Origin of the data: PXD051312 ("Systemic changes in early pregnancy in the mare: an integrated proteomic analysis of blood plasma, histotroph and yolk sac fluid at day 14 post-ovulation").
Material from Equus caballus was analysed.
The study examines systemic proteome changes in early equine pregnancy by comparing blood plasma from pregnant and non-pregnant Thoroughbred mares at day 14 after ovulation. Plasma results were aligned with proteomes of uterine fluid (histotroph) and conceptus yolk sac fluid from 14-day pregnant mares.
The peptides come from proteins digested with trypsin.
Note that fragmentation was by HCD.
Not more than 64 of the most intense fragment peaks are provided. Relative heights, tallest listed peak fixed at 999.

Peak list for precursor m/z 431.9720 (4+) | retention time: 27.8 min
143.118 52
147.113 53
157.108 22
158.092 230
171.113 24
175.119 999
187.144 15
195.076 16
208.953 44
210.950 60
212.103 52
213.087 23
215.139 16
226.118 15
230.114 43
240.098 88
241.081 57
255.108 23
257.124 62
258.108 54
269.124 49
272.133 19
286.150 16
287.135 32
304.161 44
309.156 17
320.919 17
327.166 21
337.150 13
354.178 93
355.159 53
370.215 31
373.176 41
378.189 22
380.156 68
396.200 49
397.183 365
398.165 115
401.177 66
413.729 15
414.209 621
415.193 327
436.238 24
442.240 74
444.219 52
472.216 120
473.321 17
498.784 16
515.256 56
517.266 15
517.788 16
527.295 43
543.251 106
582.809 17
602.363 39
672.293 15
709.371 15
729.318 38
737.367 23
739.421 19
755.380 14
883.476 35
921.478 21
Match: DREAAEGLGSHERAVK (prob. 99%)
Mods: none; Calculated mass: 1723.8602 Da; Bond coverage: 12 of 15; Species: Equus caballus; Measured neutral mass: 1723.859 Da; Order not fixed by the main ion series: D1-R2, R13-V15
Explained peaks: y1 (147.113) | b2-NH3 (255.108) | b2 (272.133) | y6²⁺ (370.215) | b3 (401.177) | y7²⁺ (413.729) | y8²⁺ (442.240) | a4 (444.219) | b4 (472.216) | y4 (473.321) | y9²⁺ (498.784) | a5 (515.256) | y10²⁺ (527.295) | b5 (543.251) | y11-H2O²⁺ (582.809) | y5 (602.363) | b6 (672.293) | b7 (729.318) | y6 (739.421) | y8 (883.476)